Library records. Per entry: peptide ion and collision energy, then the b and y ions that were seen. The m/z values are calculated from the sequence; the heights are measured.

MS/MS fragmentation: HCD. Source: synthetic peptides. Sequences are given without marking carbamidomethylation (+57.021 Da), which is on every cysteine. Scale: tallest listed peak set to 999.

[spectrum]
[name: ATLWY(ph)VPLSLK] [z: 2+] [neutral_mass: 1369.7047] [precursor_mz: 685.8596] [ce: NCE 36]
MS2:
1198.627 40 y9; 1085.543 260 y8; 899.464 440 y7; 715.285 20 b5;
656.434 250 y6; 599.817 10 y9^2; 557.366 999 y5; 543.275 140 y8^2;
472.255 40 b4; 460.313 50 y4; 347.229 350 y3; 286.176 20 b3;
260.197 60 y2; 173.092 120 b2; 147.113 120 y1

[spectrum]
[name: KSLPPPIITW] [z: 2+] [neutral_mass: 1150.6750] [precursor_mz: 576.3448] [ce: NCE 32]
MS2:
947.592 230 b9; 846.545 500 b8; 823.471 130 y7; 733.461 619 b7;
726.419 190 y6; 629.366 30 y5; 620.377 30 b6; 523.324 120 b5;
474.300 70 b9^2; 426.271 110 b4; 423.776 10 b8^2; 419.229 30 y3;
367.234 20 b7^2; 329.218 100 b3; 310.692 140 b6^2; 306.145 999 y2;
262.166 80 b5^2; 216.134 20 b2; 205.097 699 y1

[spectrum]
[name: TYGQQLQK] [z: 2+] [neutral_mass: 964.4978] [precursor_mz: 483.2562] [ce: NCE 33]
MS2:
864.457 90 y7; 701.394 999 y6; 644.373 50 y5; 516.314 80 y4;
432.732 40 y7^2; 388.255 110 y3; 275.171 140 y2; 265.118 120 b2;
147.113 200 y1

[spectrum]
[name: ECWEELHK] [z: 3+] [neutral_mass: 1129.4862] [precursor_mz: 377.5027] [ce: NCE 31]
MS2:
655.341 559 y5; 605.202 20 b4; 526.298 370 y4; 476.160 90 b3;
421.214 40 y6^2; 397.256 380 y3; 328.174 40 y5^2; 290.081 140 b2;
284.172 999 y2; 199.132 120 y3^2; 147.113 430 y1

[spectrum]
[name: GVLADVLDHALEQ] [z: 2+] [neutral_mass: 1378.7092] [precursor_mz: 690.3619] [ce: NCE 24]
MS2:
1233.647 949 b12; 1223.627 100 y11; 1110.543 300 y10; 1104.605 999 b11;
1039.505 300 y9; 991.521 440 b10; 924.479 110 y8; 920.484 90 b9;
825.410 190 y7; 783.425 40 b8; 712.326 100 y6; 668.398 130 b7;
617.327 739 b12^2; 612.317 70 y11^2; 597.299 40 y5; 555.314 260 b6;
552.806 270 b11^2; 496.264 160 b10^2; 460.745 100 b9^2; 460.240 10 y4;
456.245 160 b5; 389.203 30 y3; 341.218 300 b4; 276.119 340 y2;
270.181 629 b3; 157.097 210 b2; 147.076 330 y1

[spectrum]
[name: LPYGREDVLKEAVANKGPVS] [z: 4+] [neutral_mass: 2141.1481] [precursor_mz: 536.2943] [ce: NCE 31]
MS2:
1099.611 11 y11; 1043.552 32 b9; 971.516 95 y10; 930.468 189 b8;
842.473 147 y9; 831.400 21 b7; 771.436 168 y8; 686.367 84 b12^2;
679.709 21 b19^3; 677.029 999 y19^3; 672.367 515 y7; 656.385 42 y13^2;
650.848 42 b11^2; 646.686 32 b18^3; 644.678 452 y18^3; 606.851 21 y12^2;
601.330 200 y6; 590.323 116 y17^3; 586.327 32 b10^2; 550.309 105 y11^2;
522.280 21 b9^2; 490.937 11 b13^3; 487.287 95 y5; 465.738 84 b8^2;
457.914 11 b12^3; 434.235 11 b11^3; 416.203 21 b7^2; 386.222 32 y8^2;
359.193 84 y4; 302.171 63 y3; 211.144 116 b2; 205.118 21 y2;
106.050 200 y1

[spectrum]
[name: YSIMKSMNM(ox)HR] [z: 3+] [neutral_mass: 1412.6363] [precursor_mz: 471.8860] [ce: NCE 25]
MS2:
1050.464 10 y8; 919.424 40 y7; 791.329 140 y6; 704.297 30 y5;
625.794 999 y10^2; 582.278 719 y9^2; 573.256 50 y4; 525.736 460 y8^2;
460.215 210 y7^2; 459.213 20 y3; 396.168 20 y6^2; 312.178 30 y2;
251.103 190 b2; 175.119 40 y1